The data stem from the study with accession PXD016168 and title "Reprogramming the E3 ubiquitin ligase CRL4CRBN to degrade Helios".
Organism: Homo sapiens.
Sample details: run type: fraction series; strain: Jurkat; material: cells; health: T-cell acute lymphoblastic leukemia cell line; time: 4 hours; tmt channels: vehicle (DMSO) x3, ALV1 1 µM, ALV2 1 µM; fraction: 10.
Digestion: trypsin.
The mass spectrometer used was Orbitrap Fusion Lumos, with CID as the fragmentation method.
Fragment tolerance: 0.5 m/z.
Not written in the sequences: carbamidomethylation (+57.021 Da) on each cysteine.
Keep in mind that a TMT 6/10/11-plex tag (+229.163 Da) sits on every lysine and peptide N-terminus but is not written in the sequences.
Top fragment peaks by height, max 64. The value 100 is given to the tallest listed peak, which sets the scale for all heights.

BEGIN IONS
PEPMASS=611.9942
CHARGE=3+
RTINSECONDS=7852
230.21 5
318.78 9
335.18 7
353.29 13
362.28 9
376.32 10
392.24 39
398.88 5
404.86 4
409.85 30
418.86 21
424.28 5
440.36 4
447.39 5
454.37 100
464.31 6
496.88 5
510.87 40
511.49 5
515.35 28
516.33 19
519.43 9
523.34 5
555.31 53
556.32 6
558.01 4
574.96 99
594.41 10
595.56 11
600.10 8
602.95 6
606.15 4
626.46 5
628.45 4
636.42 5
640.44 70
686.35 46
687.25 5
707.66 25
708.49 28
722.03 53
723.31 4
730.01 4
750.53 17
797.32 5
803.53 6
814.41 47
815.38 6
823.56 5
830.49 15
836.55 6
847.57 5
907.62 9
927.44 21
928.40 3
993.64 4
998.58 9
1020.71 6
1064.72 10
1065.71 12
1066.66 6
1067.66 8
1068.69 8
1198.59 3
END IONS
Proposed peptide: GHVLSLALQMYGCR [99%]
Mods: only the fixed ones; Theoretical neutral mass: 1832.9592 Da; Error: +0.8 ppm; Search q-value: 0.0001; Precursor neutral mass: 1832.961 Da; Order not fixed by the main ion series: G1-H2
Ions assigned: 335.18 -> y2+; 392.24 -> y3+; 555.31 -> y4+; 686.35 -> y5+; 814.41 -> y6+; 927.44 -> y7+; 464.31 -> y7++; 998.58 -> y8+; 1198.59 -> y10+; 600.10 -> y10++; 424.28 -> b2+; 523.34 -> b3+; 636.42 -> b4+; 318.78 -> b4++; 362.28 -> b5++; 836.55 -> b6+; 418.86 -> b6++; 907.62 -> b7+; 454.37 -> b7++; 1020.71 -> b8+; 510.87 -> b8++; 574.96 -> b9++; 640.44 -> b10++; 722.03 -> b11++; 750.53 -> b12++; 830.49 -> b13++; 797.32 -> y6-NH3+; 687.25 -> y5+ isotope; 815.38 -> y6+ isotope; 928.40 -> y7+ isotope